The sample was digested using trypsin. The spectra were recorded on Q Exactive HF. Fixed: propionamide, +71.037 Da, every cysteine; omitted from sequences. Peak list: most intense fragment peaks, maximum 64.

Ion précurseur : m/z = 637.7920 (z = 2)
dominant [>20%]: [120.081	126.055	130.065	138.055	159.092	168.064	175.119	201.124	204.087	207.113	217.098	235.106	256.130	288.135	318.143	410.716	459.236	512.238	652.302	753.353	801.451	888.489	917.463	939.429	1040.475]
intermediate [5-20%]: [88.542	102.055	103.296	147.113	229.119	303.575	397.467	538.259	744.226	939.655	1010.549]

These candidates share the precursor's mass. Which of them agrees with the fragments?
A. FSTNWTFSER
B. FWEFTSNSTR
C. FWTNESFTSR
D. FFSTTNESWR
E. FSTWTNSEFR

The answer is FSTWTNSEFR, option E. b and y ions matched in the spectrum: 5 for A, 1 for B, 1 for C, 1 for D and 7 for E.

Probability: 99%
Ion assignments:
102.055  imm(E)
120.081  imm(F)
159.092  imm(W)
175.119  y1
207.113  a2
217.098  b2-H2O
235.106  b2
288.135  int. TW
318.143  b3-H2O
538.259  y4
652.302  y5
753.353  y6
939.429  y7
1040.475  y8